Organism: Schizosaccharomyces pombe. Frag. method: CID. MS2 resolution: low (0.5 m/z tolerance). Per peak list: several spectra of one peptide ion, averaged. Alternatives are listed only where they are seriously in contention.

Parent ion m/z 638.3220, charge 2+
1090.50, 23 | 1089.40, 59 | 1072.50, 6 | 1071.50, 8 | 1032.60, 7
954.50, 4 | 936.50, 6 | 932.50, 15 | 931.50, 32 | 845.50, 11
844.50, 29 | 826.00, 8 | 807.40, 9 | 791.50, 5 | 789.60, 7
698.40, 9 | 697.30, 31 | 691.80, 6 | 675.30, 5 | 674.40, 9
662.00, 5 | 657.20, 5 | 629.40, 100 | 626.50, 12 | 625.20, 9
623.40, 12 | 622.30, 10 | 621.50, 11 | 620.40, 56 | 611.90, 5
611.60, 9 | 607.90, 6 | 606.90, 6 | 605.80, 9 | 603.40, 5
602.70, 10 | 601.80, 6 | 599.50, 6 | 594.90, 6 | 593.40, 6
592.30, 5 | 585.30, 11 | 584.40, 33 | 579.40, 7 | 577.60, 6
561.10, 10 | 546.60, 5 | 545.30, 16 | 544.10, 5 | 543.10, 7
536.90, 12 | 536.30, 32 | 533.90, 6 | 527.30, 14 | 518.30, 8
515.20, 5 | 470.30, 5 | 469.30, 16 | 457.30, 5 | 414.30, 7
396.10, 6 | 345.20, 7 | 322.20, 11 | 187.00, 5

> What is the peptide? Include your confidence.
SVGTSFLDFFR (prob. 0.99)

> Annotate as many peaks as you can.
| m/z | ion |
|---|---|
| 322.20 | y2 |
| 469.30 | y3 |
| 584.40 | y4 |
| 697.30 | y5 |
| 844.50 | y6 |
| 931.50 | y7 |
| 1032.60 | y8 |
| 1089.40 | y9 |
| 545.30 | y9++ |
| 594.90 | y10++ |
| 187.00 | b2 |
| 345.20 | b4 |
| 579.40 | b6 |
| 807.40 | b8 |
| 954.50 | b9 |
| 1071.50 | y9-H2O |
| 536.30 | y9-H2O++ |
| 414.30 | b5-H2O |
| 674.40 | b7-H2O |
| 936.50 | b9-H2O |
| 629.40 | parent-H2O++ |
| 470.30 | y3 isotope |
| 585.30 | y4 isotope |
| 675.30 | b7-H2O isotope |
| 698.40 | y5 isotope |
| 845.50 | y6 isotope |
| 932.50 | y7 isotope |
| 1090.50 | y9 isotope |

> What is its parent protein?
Amino-acid permease 1 (aap1, Q92367), residues 39 to 49.